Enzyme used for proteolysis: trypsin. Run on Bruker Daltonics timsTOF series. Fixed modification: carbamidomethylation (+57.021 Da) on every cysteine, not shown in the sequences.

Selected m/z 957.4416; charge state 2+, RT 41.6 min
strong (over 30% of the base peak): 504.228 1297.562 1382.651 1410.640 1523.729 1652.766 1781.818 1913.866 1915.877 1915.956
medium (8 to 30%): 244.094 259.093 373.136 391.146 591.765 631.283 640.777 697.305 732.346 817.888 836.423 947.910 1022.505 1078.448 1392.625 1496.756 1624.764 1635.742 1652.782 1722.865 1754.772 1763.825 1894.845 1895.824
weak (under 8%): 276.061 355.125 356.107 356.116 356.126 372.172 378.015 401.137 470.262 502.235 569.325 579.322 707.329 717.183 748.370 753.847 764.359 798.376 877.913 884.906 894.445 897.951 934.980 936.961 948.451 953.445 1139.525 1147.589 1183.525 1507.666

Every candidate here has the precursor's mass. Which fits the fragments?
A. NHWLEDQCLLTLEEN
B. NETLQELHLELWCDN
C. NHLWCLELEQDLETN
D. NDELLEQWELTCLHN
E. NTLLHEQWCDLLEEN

Best fit: E
In terms of matched b and y ions, the counts are 6 for A, 2 for B, 2 for C, 1 for D and 13 for E.

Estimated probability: 0.99
Assigned peaks: 1913.866 [prec], 1410.640 [b11], 1523.729 [b12], 1297.562 [b10], 1652.766 [b13], 1382.651 [a11], 1781.818 [b14], 504.228 [y4], 391.146 [y3], 1022.505 [b8], 836.423 [b7], 244.094 [y2-H2O], 1635.742 [b13-NH3], 1392.625 [b11-H2O], 817.888 [b13-H2O^2], 1078.448 [y8], 373.136 [y3-H2O], 259.093 [internal EE], 732.346 [y6], 591.765 [b9^2], 640.777 [b10-NH3^2], 697.305 [b11-NH3^2], 372.172 [internal LEE], 753.847 [b12-NH3^2], 579.322 [b5], 502.235 [internal CDLL]